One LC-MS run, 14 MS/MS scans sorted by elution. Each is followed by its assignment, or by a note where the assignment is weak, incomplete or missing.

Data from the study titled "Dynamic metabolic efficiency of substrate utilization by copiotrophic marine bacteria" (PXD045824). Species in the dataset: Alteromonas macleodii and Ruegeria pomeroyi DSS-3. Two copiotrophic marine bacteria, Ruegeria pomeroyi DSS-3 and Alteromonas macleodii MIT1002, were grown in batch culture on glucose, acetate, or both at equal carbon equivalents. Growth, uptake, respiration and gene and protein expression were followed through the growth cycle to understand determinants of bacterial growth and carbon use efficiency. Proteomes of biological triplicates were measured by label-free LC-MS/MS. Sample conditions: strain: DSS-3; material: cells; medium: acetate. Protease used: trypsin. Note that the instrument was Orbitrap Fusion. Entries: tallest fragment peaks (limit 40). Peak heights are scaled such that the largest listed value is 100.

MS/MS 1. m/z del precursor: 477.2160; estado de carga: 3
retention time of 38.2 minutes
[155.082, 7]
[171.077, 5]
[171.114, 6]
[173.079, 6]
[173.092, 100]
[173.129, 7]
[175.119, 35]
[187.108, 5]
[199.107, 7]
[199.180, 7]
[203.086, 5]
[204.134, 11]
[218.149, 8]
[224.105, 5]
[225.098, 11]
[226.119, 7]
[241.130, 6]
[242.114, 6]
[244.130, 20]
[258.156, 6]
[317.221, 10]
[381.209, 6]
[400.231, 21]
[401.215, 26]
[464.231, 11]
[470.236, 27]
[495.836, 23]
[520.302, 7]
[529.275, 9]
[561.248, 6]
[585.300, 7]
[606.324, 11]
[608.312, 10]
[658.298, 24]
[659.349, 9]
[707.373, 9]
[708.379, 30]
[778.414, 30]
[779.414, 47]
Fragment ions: {"175.119": "y1", "241.130": "b2-NH3", "258.156": "b2", "401.215": "y3", "470.236": "b4", "561.248": "y4", "658.298": "b6"}
Top candidate: TRPDMGPNC[Carbamidomethyl]PER
Reliability: 95%
Theoretical neutral mass: 1428.6238 Da | Intensity explained: 22%
Likely co-fragmented peptide: TAATSAMVAK (2+, m/z 475.75): b2 173.092, y2 218.149, b3 244.130, y3 317.221, y6 606.324, y7 707.373, y8 778.414

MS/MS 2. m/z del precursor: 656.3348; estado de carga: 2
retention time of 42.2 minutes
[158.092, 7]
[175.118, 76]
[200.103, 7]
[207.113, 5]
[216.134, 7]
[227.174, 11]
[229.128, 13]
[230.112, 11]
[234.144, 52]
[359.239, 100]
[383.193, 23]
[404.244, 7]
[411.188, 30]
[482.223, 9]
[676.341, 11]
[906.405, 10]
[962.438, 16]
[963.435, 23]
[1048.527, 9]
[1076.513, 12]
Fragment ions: no assignments
Top candidate: no confident match

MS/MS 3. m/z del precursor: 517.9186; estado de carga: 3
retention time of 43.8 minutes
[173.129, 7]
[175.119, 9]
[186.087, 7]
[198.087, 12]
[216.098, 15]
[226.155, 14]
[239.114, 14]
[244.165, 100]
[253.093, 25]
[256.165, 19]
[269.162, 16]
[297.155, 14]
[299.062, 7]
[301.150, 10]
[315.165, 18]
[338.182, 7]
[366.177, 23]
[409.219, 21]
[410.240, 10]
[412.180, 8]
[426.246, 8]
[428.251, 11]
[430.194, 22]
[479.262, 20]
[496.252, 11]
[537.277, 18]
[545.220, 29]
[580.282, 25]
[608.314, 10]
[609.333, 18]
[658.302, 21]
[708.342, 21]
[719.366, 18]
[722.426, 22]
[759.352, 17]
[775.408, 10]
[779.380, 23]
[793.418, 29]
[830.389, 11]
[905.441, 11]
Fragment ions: no assignments
Top candidate: no reliable match
Some peaks fit a peptide that may have been co-isolated: GGTVIIHDPK (2+, m/z 518.79): b3 216.098, y2 244.165, b4 315.165, b5 428.251, y4 496.252, y5 609.333, b8 793.418

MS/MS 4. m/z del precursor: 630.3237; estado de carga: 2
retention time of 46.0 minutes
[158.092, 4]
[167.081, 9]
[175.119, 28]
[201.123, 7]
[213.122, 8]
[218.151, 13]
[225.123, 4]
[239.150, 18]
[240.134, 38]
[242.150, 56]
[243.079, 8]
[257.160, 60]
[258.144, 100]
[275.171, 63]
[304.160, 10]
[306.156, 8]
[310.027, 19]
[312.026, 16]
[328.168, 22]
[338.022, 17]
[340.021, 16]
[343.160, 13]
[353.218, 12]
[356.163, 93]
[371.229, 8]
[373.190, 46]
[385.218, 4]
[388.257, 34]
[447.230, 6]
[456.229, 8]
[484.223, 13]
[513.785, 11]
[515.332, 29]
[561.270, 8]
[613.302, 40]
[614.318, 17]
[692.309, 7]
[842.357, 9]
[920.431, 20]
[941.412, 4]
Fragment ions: no assignments
Top candidate: no reliable match

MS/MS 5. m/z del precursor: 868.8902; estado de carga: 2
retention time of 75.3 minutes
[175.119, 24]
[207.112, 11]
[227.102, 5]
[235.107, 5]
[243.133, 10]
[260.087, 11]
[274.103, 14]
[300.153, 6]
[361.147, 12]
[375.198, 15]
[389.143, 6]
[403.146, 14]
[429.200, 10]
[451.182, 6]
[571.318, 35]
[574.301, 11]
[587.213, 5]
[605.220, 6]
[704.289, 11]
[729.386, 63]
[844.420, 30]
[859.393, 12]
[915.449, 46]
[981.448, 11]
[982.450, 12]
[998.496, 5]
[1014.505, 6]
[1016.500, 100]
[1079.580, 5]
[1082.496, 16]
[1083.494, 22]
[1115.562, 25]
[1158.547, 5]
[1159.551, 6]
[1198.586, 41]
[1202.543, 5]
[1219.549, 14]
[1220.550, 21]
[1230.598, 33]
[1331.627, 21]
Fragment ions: no assignments
Top candidate: unknown
Some peaks fit a peptide that may have been co-isolated: TGDEIHTSMEAGPFSR (2+, m/z 867.89): y1 175.119, b3 274.103, b4 403.146, y9 981.448, y10 1082.496, y11 1219.549

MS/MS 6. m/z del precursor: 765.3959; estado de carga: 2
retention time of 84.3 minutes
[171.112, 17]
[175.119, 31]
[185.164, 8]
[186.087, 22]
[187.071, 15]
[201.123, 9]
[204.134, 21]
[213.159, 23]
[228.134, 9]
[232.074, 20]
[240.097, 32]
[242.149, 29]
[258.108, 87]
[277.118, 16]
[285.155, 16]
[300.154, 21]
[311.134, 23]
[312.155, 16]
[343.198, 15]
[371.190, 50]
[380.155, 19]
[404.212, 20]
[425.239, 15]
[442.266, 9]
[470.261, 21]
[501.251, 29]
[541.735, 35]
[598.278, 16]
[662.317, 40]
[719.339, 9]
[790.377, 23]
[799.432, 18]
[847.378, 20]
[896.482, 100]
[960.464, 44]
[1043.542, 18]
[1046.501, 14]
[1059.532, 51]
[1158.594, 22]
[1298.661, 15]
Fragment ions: no assignments
Top candidate: none found
Some peaks fit a peptide that may have been co-isolated: AGELVVIENAEAEGK (2+, m/z 764.89): y2 204.134, b3 258.108, b4 371.190, y4 404.212, b5 470.261, y8 847.378, y9 960.464, y10 1059.532, y11 1158.594

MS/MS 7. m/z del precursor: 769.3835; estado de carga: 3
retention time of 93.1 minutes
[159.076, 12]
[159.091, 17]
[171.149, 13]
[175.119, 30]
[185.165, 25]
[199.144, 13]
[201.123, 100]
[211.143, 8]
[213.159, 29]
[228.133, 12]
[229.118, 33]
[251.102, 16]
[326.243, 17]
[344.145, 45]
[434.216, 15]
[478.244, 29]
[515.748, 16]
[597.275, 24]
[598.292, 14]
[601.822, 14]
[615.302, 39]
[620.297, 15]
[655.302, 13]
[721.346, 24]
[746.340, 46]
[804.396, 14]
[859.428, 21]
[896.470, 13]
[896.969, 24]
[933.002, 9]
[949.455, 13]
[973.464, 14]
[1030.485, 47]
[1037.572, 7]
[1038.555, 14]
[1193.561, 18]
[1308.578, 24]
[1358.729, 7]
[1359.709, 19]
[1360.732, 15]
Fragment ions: no assignments
Top candidate: unknown
Some peaks fit a peptide that may have been co-isolated: DIDYGNLMHTAMR (2+, m/z 768.85): y1 175.119, b2 229.118, b3 344.145, y4 478.244, y5 615.302, y6 746.340, y7 859.428, y8 973.464, y10 1193.561, y11 1308.578

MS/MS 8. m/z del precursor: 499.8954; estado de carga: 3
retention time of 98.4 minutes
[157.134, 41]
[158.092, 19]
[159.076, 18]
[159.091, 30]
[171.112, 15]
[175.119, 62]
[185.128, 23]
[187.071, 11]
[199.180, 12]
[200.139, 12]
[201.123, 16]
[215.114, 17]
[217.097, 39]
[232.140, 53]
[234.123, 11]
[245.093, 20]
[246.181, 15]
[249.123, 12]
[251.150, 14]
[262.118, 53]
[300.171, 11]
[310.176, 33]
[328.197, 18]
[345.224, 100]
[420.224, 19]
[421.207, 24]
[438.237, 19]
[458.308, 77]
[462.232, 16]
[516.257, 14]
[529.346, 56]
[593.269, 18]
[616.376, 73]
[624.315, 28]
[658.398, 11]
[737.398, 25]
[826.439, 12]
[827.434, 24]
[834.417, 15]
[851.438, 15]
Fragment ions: no assignments
Top candidate: unidentified

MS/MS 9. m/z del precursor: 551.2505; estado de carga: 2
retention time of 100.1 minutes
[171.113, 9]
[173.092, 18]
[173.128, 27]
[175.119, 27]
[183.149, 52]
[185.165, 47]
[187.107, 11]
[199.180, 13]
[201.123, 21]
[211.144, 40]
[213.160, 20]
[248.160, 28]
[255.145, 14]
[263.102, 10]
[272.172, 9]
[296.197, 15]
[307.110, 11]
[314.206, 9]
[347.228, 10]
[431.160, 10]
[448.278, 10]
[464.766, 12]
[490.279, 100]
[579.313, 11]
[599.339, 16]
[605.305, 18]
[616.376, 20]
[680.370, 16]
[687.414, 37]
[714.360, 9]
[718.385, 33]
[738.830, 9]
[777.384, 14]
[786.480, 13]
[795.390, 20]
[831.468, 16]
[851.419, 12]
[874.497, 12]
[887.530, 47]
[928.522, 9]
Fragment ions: no assignments
Top candidate: no confident match
Some peaks fit a peptide that may have been co-isolated: TAPLIDPFAR (2+, m/z 550.81): b2 173.092, y1 175.119, y4 490.279, y5 605.305, y6 718.385, y7 831.468, y8 928.522

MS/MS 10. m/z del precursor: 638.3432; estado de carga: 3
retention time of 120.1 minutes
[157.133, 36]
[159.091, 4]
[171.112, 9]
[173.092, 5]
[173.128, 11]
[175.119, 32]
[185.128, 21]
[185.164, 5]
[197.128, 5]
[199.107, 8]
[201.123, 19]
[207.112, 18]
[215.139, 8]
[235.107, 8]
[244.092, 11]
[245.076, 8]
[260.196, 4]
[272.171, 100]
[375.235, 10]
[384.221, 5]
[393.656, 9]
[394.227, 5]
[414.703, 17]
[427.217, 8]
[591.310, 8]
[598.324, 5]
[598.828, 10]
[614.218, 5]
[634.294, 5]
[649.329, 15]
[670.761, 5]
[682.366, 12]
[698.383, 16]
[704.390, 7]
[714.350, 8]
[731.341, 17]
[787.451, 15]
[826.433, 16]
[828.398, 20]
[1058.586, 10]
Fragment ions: no assignments
Top candidate: unidentified

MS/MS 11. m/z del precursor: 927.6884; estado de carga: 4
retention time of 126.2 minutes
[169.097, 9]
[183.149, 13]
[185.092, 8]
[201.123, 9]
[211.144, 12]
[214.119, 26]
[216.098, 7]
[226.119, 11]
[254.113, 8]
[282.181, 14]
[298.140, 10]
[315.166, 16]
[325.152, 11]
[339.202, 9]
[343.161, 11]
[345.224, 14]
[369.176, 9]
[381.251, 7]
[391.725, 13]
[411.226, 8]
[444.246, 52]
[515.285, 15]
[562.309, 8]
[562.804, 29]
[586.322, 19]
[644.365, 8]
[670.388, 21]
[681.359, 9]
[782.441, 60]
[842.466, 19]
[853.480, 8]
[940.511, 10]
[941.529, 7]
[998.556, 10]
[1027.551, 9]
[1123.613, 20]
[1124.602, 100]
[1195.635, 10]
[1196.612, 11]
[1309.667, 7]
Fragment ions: no assignments
Top candidate: no peptide assigned

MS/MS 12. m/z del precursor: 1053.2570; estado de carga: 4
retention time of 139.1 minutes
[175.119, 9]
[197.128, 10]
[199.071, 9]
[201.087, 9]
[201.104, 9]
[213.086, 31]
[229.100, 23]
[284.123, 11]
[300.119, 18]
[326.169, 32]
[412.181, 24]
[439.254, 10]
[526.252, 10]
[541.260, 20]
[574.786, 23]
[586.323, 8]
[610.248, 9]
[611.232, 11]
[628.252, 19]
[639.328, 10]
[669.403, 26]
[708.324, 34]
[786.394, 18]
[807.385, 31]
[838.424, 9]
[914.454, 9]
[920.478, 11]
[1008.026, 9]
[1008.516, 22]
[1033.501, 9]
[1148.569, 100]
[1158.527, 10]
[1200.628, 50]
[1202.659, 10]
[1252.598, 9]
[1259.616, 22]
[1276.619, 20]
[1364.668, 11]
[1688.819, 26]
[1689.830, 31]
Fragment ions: no assignments
Top candidate: unassigned

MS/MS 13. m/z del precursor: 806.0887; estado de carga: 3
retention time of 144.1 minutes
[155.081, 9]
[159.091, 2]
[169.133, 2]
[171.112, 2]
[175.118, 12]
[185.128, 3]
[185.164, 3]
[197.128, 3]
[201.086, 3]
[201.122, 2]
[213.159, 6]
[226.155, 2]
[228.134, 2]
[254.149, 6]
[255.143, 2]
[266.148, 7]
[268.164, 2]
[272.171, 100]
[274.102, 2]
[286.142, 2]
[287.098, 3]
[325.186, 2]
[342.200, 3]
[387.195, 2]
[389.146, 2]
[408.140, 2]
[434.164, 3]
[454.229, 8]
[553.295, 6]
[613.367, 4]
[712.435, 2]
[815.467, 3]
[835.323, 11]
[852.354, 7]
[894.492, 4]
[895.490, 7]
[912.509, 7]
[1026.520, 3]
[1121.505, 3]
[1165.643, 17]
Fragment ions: no assignments
Top candidate: no reliable match

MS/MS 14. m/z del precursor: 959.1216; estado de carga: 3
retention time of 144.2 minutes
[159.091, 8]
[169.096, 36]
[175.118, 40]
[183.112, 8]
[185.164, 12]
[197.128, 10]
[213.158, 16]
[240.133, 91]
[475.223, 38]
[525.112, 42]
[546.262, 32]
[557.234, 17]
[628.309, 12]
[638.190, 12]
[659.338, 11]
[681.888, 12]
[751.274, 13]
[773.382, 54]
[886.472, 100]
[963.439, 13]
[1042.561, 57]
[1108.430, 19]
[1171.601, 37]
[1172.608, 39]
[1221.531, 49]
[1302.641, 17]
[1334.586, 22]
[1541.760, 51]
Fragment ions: no assignments
Top candidate: no reliable match